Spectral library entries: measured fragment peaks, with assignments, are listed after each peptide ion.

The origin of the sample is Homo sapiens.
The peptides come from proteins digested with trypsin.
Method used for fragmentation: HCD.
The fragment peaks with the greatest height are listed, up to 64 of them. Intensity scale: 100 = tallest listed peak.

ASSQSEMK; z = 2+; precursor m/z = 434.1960
113.0708|14
128.8475|2
129.0661|2
129.1019|19 y1-H2O
130.0861|5 y1-NH3
131.0735|3
131.0814|37 a2
134.1506|2
141.0656|2 b2-H2O
147.0756|5 SS-CO internal
147.1124|18 y1
149.0225|5
155.3974|2
157.0467|4
157.0837|5
159.0762|34 b2
175.0713|3 SS internal
175.1189|2
181.0603|3
198.0867|4 SQ-H2O internal
208.9532|15
210.9494|33
212.9466|5
216.0975|15 SQ internal
217.0803|3 SE internal
228.0975|5 b3-H2O
248.4250|3
253.1398|3
256.0038|3
268.8662|3
277.9840|3
278.1529|40 y2
283.0256|4
284.0085|7
285.1179|4
301.1404|30
313.0218|6
322.9171|6
337.6447|5
338.1453|5
346.1558|25 y6-H2O++
380.6662|12
389.1813|4 y3-H2O
389.6710|4 y7-H2O++
398.6792|4 y7++
407.1934|4 y3
407.5383|11
414.1612|6
432.1725|5 SQSE internal
476.2138|3 y4-H2O
494.2277|48 y4
604.2706|6 y5-H2O
605.2548|23 y5-NH3
622.2876|19 y5
623.2796|5
691.3049|4 y6-H2O
709.3190|100 y6
796.3458|37 y7
806.3279|7
866.1564|3
Estimated confidence: 99%